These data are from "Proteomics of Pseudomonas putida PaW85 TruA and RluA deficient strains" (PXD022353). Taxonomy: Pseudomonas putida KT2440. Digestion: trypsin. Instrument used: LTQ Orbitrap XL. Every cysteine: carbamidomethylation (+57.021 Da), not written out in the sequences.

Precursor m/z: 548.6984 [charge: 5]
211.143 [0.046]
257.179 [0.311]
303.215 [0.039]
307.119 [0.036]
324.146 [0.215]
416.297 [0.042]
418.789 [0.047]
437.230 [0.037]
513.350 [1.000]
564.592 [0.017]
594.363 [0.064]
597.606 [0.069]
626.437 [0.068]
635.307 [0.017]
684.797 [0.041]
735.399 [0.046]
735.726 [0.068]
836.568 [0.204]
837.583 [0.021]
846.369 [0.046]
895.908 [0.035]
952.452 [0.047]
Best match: VLWHPCTQMKDHEQLPLIPIKR (90%)
Modifications: only the fixed ones
Protein's organism: Pseudomonas putida
Observed mass: 2738.456 Da
Order not shown by the fragments: V1-H4, P5-Q14, P16-L17, K21-R22
Interpreted peaks:
ion	m/z
internal-LP	211.143
y4 2+	257.179
y2	303.215
internal-WH	324.146
y3	416.297
y7 2+	418.789
internal-LWH	437.230
y4	513.350
b14 3+	597.606
y5	626.437
b15 3+	635.307
y18 3+	735.399
y7	836.568
b14 2+	895.908
b15 2+	952.452